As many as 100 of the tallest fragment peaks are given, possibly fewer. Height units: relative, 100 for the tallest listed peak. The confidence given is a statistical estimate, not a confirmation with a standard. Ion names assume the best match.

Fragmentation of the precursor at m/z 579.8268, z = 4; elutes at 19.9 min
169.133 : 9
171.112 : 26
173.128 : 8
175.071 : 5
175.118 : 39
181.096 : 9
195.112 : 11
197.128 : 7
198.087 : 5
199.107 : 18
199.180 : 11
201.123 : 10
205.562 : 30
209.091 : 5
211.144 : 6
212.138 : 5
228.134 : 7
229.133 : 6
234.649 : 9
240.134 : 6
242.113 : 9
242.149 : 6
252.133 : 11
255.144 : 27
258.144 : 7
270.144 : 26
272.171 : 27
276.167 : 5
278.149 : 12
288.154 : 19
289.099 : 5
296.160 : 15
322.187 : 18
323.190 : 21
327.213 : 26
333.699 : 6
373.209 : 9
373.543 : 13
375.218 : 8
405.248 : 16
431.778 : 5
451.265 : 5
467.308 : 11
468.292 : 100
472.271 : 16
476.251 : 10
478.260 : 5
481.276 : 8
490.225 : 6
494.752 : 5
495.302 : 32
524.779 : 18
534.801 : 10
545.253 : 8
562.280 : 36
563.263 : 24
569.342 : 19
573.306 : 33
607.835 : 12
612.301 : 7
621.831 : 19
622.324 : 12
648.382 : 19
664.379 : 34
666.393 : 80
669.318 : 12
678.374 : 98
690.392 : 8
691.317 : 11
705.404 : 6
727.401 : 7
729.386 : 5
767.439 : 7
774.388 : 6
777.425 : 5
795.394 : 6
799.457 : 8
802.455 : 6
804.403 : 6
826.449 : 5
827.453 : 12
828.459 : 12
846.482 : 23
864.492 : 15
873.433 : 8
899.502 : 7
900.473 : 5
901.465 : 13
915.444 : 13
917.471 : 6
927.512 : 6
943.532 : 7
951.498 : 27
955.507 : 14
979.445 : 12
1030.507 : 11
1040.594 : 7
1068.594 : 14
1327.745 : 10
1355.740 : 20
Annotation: 468.292 y4; 678.374 b12++; 666.393 y6; 175.118 y1; 573.306 b10++; 951.498 b8; 255.144 y2-NH3; 272.171 y2; 270.144 b3-H2O; 171.112 int(PT-CO); 846.482 y8-H2O; 1355.740 b12; 648.382 y6-H2O; 569.342 y5; 288.154 b3; 621.831 b11++; 524.779 b9++; 199.107 int(PT); 405.248 int(PPPL); 472.271 y9-H2O++; 296.160 int(PPT); 864.492 y8; 278.149 int(PPT-H2O); 195.112 int(PP); 1327.745 a12; 201.123 int(SI); 476.251 b8++; 169.133 int(PV-CO); 234.649 y4++; 181.096 int(PT-H2O); 481.276 y9++; 375.218 y7-H2O++; 173.128 int(SI-CO); 197.128 int(PV); 943.532 y9-H2O; 767.439 y7; 333.699 y6++; 242.149 int(LQ); 795.394 b7; 211.144 int(PL); 451.265 y4-NH3; 175.071 b2; 276.167 y5-H2O++
Putative peptide: SSILQHERPPPLPPTPTPVPR
P(correct): 0.99
Modifications: none | Chemical formula: C105H170N30O29 | Intensity explained: 58% | Cleavages seen: 15 of 20 | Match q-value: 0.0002 | Precursor neutral mass: 2315.278 Da

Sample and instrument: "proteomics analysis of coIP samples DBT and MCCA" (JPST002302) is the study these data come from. Sample source (organism): Mus musculus. Experimental condition: genotype: wild type; treatment: anti-MCCA antibody pull-down. The protease used was trypsin. These are HCD spectra acquired on Q Exactive.